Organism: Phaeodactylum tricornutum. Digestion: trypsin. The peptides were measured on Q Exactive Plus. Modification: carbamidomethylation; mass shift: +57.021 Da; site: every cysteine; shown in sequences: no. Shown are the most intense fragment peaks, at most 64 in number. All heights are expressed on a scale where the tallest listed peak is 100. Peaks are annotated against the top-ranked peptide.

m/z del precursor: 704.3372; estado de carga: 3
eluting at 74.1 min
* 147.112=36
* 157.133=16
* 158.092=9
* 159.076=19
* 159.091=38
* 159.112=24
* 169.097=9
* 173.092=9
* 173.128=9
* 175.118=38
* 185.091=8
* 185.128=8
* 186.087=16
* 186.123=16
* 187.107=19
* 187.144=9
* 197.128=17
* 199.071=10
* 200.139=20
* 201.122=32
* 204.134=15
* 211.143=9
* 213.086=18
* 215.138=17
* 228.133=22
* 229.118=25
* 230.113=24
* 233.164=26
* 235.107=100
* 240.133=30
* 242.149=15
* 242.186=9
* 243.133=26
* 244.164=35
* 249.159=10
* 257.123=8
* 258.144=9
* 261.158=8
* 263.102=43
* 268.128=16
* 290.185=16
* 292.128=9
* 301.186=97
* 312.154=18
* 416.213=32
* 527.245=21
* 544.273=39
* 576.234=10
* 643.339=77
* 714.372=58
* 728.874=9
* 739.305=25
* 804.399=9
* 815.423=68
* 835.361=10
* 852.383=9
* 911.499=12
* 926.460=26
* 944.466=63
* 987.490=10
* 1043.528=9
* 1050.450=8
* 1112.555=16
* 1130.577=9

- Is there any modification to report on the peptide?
  Nope.

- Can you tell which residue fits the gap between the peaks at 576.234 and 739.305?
  The distance between the peaks is 163.071, which fits the residue mass of tyrosine (Y), 163.063.

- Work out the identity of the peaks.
  147.112  y1 +K
244.164  y2 +P
301.186  y3 +G
416.213  y4 +D
544.273  y5 +Q
643.339  y6 +V
714.372  y7 +A
815.423  y8 +T
944.466  y9 +E
1043.528  y10 +V
1130.577  y11 +S
263.102  b2 +DF
576.234  b5 +GQQ
739.305  b6 +Y
852.383  b7 +L
527.245  y5-17
926.460  y9-18
1112.555  y11-18
835.361  b7-17
1050.450  b9-18
235.107  a2
292.128  a3
158.092  int. GQ-28
159.112  int. SV-28
169.097  int. SV-18
173.092  int. TA
186.087  int. GQ
187.107  int. SV
200.139  int. VQ-28
201.122  int. VE-28
215.138  int. LE-28
228.133  int. VQ
229.118  int. VE
243.133  int. LE
257.123  int. QQ

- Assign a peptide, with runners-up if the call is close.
  - DFGQQYLESVETAVQDGPK (prob. 0.99)

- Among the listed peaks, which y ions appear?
  y1, y2, y3, y4, y5, y6, y7, y8, y9, y10 and y11.

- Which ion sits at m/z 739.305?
  m/z 739.305 corresponds to b6, i.e. the first 6 residues (DFGQQY), charge 1+.

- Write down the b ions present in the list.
  b2, b5, b6 and b7.